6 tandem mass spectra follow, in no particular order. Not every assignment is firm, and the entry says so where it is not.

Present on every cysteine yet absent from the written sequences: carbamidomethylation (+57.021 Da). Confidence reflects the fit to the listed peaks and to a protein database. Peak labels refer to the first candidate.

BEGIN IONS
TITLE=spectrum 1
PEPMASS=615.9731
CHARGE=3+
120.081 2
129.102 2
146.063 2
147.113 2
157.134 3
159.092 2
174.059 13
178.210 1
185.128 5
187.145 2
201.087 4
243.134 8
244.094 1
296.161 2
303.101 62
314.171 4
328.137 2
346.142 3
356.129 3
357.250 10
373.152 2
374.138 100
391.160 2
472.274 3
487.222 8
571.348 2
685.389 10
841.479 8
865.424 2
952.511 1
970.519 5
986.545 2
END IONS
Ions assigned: y1 +K 147.113, y3 +PI 357.250, y4 +D 472.274, y5 +V 571.348, y6 +N 685.389, y8 +GV 841.479, y9 +E 970.519, b2 +EN 244.094, b3 +F 391.160, y1-H2O 129.102, y9-H2O 952.511, b3-H2O 373.152, b3-NH3 374.138, int IE 243.134, immonium F 120.081, immonium W 159.092
Possible peptides: {"ENFWEGIEGVNVDPIK": "99%"}

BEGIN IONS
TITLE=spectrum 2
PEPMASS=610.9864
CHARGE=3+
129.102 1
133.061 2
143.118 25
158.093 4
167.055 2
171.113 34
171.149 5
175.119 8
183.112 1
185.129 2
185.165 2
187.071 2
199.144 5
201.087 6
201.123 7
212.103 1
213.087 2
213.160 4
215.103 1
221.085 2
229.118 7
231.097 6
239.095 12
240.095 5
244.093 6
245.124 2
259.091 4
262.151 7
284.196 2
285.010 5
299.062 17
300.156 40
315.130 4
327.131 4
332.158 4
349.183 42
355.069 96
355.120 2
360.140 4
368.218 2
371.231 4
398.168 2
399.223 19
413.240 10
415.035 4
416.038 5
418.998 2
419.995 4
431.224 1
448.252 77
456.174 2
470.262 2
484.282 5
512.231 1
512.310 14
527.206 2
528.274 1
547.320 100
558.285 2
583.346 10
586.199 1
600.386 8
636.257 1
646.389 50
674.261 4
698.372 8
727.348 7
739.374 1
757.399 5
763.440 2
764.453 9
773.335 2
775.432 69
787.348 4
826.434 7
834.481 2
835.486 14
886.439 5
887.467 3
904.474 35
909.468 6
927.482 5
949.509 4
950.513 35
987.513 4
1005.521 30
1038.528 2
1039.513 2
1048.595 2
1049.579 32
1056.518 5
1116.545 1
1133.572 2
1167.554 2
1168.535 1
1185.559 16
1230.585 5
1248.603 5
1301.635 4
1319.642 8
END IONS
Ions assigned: y1 +R 175.119, y2 +S 262.151, y3 +S 349.183, y4 +V 448.252, y5 +V 547.320, y6 +V 646.389, y7 +E 775.432, y8 +E 904.474, y9 +T 1005.521, y10 +Q 1133.572, y11 +D 1248.603, y12 +A 1319.642, b2 +VA 171.113, b3 +E 300.156, b4 +V 399.223, b5 +L 512.310, b6 +A 583.346, b7 +D 698.372, b8 +Q 826.434, b9 +T 927.482, b10 +E 1056.518, b11 +E 1185.559, y1-NH3 158.093, y2-NH3 245.124, y3-NH3 332.158, y4-NH3 431.224, y9-H2O 987.513, y10-NH3 1116.545, y10-H2O^2 558.285, y11-H2O 1230.585, y12-H2O 1301.635, y14-H2O^2 757.399, b9-H2O 909.468, b11-H2O 1167.554, b11-NH3 1168.535, a2 143.118, a4 371.231, int VV-CO 171.149, int LA 185.129, int VL-CO 185.165, int AD 187.071, int VV 199.144, int AE 201.087, int EV-CO 201.123, int TE-H2O 213.087, int VL 213.160, int EV 229.118, int TE 231.097, int DQ 244.093, int EE 259.091, int VLA 284.196, int ADQ 315.130, int TEE 360.140, int AEVL 413.240
Possible peptides: {"VAEVLADQTEEVVVSSR": "99%"}

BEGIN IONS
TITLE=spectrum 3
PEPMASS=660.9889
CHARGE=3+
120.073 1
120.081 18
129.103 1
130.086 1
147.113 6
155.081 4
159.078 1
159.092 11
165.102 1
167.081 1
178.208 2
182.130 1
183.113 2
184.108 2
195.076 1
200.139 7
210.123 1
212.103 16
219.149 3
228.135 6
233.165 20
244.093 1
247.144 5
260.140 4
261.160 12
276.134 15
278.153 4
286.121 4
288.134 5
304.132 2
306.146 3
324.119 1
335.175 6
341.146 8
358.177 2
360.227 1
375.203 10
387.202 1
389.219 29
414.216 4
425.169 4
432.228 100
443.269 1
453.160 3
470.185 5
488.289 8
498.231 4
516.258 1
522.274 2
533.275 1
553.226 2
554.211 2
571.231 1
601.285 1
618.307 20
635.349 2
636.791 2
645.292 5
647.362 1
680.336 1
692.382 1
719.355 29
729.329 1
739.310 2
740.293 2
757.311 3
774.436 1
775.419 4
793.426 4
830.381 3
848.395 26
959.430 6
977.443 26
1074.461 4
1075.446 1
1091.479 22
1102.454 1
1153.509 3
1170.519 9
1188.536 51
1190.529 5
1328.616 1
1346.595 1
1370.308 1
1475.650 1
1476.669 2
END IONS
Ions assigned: y1 +K 147.113, y2 +M 278.153, y3 +G 335.175, y4 +P 432.228, y5 +W 618.307, y6 +T 719.355, y7 +E 848.395, y8 +E 977.443, y9 +N 1091.479, y10 +P 1188.536, y11^2 +T 645.292, y12 +G 1346.595, b2 +IF 261.160, b3 +Q 389.219, b4 +V 488.289, b5 +F 635.349, b6 +G 692.382, b7 +T 793.426, y1-H2O 129.103, y1-NH3 130.086, y4-H2O 414.216, y5-NH3 601.285, y7-H2O 830.381, y8-H2O 959.430, y9-NH3 1074.461, y10-H2O 1170.519, y11-NH3^2 636.791, y13-H2O 1475.650, b7-H2O 775.419, a2 233.165, int PG 155.081, int GT 159.078, int PN-CO 184.108, int QV-CO 200.139, int PN 212.103, int VF-CO 219.149, int QV 228.135, int NE 244.093, int VF 247.144, int TW-CO 260.140, int FQ 276.134, int PGM 286.121, int TW 288.134, int FGT 306.146, int PNE 341.146, int FQV 375.203, int PNEE 470.185, int FQVF 522.274, int PNEETW 757.311, immonium F 120.081, immonium W 159.092
Possible peptides: {"IFQVFGTPNEETWPGMK": "99%"}

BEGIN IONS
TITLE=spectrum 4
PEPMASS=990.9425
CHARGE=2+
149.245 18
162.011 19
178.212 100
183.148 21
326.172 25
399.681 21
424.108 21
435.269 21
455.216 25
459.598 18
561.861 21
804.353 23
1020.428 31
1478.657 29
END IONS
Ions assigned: y6 804.353, y8 +ES 1020.428, y12 1478.657, int PLD 326.172, int EPLD 455.216
Possible peptides: {"YEPLDETIESEYSFMK": "60%"}

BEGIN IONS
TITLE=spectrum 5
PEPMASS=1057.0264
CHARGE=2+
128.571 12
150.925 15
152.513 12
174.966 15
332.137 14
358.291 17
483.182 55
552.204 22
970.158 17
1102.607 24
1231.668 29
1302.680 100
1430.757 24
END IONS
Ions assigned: y9 1102.607, y10 +E 1231.668, y11 +A 1302.680, y12 +Q 1430.757, b4 483.182, b5-H2O 552.204
Possible peptides: {"(pyro)-QQNESLQAELEEVRSELK": "90%"}

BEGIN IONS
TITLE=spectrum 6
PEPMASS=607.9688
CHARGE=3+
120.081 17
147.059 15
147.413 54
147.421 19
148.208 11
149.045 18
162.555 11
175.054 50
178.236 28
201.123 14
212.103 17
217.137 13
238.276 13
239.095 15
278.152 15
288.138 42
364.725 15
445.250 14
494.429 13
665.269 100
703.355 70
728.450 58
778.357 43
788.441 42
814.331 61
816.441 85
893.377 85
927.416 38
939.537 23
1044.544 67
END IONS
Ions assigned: y6 665.269, y7 +L 778.357, y8 +D 893.377, b7 703.355, b8 +I 816.441, b10 +LD 1044.544, a8 788.441, immonium F 120.081
Possible peptides: {"GGRFDLGILDLGSCGER": "90%"}

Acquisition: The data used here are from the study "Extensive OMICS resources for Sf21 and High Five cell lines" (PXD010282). The study's record names Spodoptera frugiperda and Trichoplusia ni. The peptides come from proteins digested with trypsin. Peaks come from MaxQuant's processed lists, in which most multiply charged fragments are given as 1+.